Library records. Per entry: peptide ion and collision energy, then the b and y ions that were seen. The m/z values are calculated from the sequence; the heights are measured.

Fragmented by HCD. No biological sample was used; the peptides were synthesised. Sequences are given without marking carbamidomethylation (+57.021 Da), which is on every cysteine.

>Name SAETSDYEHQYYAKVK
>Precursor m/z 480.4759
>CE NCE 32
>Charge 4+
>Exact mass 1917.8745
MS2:
1. [147.113,46.1%] (y1)
2. [159.076,100.0%] (b2)
3. [246.181,28.8%] (y2)
4. [288.119,9.4%] (b3)
5. [304.692,4.1%] (y5^2+)
6. [374.276,9.4%] (y3)
7. [443.559,5.5%] (y10^3+)
8. [445.313,31.8%] (y4)
9. [450.253,5.8%] (y7^2+)
10. [481.902,7.8%] (y11^3+)
11. [510.912,26.6%] (y12^3+)
12. [518.782,44.5%] (y8^2+)
13. [583.304,42.8%] (y9^2+)
14. [608.377,28.9%] (y5)
15. [664.835,69.2%] (y10^2+)
16. [722.349,80.0%] (y11^2+)
17. [765.865,89.2%] (y12^2+)
18. [771.440,17.1%] (y6)
19. [816.389,36.6%] (y13^2+)
20. [899.499,14.6%] (y7)

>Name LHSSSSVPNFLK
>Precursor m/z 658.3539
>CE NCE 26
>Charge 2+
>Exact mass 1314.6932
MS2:
1. [147.113,4.4%] (y1)
2. [251.150,86.0%] (b2)
3. [260.197,4.7%] (y2)
4. [338.182,13.9%] (b3)
5. [407.265,1.8%] (y3)
6. [425.214,1.4%] (b4)
7. [455.225,1.5%] (b9^2+)
8. [512.246,2.1%] (b5)
9. [521.308,0.5%] (y4)
10. [528.759,3.4%] (b10^2+)
11. [599.278,1.4%] (b6)
12. [601.812,51.3%] (y11^2+)
13. [618.361,30.8%] (y5)
14. [698.347,10.6%] (b7)
15. [717.429,3.7%] (y6)
16. [804.461,6.1%] (y7)
17. [891.493,7.7%] (y8)
18. [909.442,3.6%] (b9)
19. [978.525,20.8%] (y9)
20. [1056.511,4.6%] (b10)
21. [1065.557,100.0%] (y10)
22. [1169.595,4.1%] (b11)
23. [1202.616,0.6%] (y11)

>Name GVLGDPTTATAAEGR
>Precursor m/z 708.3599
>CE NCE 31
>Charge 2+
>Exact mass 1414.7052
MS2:
1. [157.097,11.5%] (b2)
2. [175.119,3.2%] (y1)
3. [232.140,7.8%] (y2)
4. [270.181,11.8%] (b3)
5. [327.203,4.4%] (b4)
6. [361.183,2.8%] (y3)
7. [432.220,5.4%] (y4)
8. [442.230,9.3%] (b5)
9. [487.749,34.9%] (y10^2+)
10. [503.257,8.1%] (y5)
11. [539.282,1.2%] (b6)
12. [545.262,2.8%] (y11^2+)
13. [604.305,15.5%] (y6)
14. [630.315,6.5%] (y13^2+)
15. [640.330,1.3%] (b7)
16. [675.342,15.3%] (y7)
17. [741.378,0.7%] (b8)
18. [776.390,16.4%] (y8)
19. [812.415,0.7%] (b9)
20. [877.437,9.9%] (y9)
21. [974.490,100.0%] (y10)
22. [1089.517,10.2%] (y11)
23. [1146.539,29.0%] (y12)
24. [1259.623,4.3%] (y13)

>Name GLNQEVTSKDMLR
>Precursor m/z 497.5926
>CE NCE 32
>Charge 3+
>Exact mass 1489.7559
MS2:
1. [171.113,55.6%] (b2)
2. [175.119,53.9%] (y1)
3. [285.156,8.6%] (b3)
4. [288.203,15.8%] (y2)
5. [331.686,4.9%] (y5^2+)
6. [375.202,13.7%] (y6^2+)
7. [413.214,4.0%] (b4)
8. [419.243,37.8%] (y3)
9. [425.726,54.2%] (y7^2+)
10. [475.260,47.3%] (y8^2+)
11. [534.270,58.2%] (y4)
12. [539.782,39.4%] (y9^2+)
13. [603.811,24.0%] (y10^2+)
14. [660.832,100.0%] (y11^2+)
15. [662.365,19.5%] (y5)
16. [749.397,37.2%] (y6)
17. [850.445,93.8%] (y7)
18. [949.514,49.0%] (y8)
19. [1078.556,38.0%] (y9)

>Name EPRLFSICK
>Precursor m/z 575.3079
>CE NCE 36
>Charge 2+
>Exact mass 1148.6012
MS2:
1. [147.113,42.4%] (y1)
2. [307.143,100.0%] (y2)
3. [383.204,5.0%] (b3)
4. [420.228,6.6%] (y3)
5. [462.260,2.6%] (y7^2+)
6. [496.288,3.4%] (b4)
7. [507.260,8.5%] (y4)
8. [510.787,77.7%] (y8^2+)
9. [643.356,7.7%] (b5)
10. [654.328,5.5%] (y5)
11. [730.388,49.9%] (b6)
12. [767.412,4.8%] (y6)
13. [843.472,39.0%] (b7)
14. [923.513,1.8%] (y7)
15. [1003.503,7.7%] (b8)